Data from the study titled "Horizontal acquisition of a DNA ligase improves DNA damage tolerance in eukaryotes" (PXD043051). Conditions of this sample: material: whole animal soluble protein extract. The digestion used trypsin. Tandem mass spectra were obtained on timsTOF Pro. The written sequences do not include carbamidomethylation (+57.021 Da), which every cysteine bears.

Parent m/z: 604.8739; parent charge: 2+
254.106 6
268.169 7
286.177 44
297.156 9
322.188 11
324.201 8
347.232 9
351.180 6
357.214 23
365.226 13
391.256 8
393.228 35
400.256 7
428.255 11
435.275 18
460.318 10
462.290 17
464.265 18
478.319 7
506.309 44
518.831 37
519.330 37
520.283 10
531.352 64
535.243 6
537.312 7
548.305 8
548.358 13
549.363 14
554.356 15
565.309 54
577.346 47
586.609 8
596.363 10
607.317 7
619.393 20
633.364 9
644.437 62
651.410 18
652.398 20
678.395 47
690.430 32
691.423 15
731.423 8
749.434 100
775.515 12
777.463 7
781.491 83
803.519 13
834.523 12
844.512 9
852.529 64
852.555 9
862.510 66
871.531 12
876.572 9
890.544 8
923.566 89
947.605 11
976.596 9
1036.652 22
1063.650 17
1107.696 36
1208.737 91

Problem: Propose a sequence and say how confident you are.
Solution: {"TALAAHIALLSK": 0.99}

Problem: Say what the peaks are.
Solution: b3-H2O = 268.169, b3 = 286.177, internal-AHI = 322.188, y3 = 347.232, b4 = 357.214, y7^2 = 391.256, internal-LAAH = 393.228, a5 = 400.256, b5 = 428.255, internal-HIAL = 435.275, y4 = 460.318, y9^2 = 462.290, y10^2 = 518.831, y10^2+i = 519.330, y5 = 531.352, a6 = 537.312, y11^2 = 554.356, b6 = 565.309, prec-NH3^2 = 596.363, y6 = 644.437, b7 = 678.395, b8-H2O = 731.423, b8 = 749.434, y7 = 781.491, y8-H2O = 834.523, b9-H2O = 844.512, y8 = 852.529, b9 = 862.510, y9 = 923.566, y10 = 1036.652, y11 = 1107.696, prec = 1208.737

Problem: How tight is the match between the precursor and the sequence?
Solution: Expected m/z 604.8717; deviation +3.6 ppm.